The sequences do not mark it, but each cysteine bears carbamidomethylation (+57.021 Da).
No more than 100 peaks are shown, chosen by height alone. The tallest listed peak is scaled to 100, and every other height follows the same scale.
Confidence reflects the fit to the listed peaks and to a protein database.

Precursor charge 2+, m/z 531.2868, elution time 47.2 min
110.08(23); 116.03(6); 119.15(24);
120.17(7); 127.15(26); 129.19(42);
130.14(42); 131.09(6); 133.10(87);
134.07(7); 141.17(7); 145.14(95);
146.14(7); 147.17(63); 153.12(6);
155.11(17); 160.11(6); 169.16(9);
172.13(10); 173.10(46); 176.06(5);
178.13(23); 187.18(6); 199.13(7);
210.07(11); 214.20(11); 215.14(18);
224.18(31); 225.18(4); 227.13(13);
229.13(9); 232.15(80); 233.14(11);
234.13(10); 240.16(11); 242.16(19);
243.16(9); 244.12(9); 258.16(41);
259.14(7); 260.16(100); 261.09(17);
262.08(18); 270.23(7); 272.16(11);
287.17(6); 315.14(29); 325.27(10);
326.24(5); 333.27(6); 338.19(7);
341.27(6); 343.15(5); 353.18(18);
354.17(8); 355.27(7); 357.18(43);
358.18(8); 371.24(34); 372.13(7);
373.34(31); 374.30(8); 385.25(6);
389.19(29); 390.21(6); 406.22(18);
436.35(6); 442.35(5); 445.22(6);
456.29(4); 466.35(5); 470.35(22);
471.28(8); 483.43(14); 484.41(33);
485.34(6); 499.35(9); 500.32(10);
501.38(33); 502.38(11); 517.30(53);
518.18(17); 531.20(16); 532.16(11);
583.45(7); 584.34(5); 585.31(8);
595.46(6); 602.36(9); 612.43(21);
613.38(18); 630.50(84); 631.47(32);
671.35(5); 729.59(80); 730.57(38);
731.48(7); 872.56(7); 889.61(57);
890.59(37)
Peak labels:
ion	m/z
y1	147.17
y2	260.16
y3	373.34
y4	501.38
y5	630.50
y6	729.59
y7	889.61
b2	173.10
b3	333.27
y1-H2O	129.19
y2-H2O	242.16
y5-H2O	612.43
y7-NH3	872.56
b2-H2O	155.11
b3-H2O	315.14
b6-H2O	671.35
a2	145.14
y3 iso1	374.30
y4 iso1	502.38
y5 iso1	631.47
y6 iso1	730.57
y7 iso1	890.59
Call: ATCVEQILK, 99%
Elemental formula: C45H80N12O15S | Precursor mass error: +0.3 ppm | Share of listed intensity explained: 43% | Bond coverage: 7 of 8 | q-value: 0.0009 | Neutral mass: 1060.559 Da | Stretches of unproven order: A1-T2

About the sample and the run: Enzymatic digestion was performed using trypsin. Precursor fragmentation: HCD. Low-resolution MS/MS; allow 0.5 m/z on fragment masses.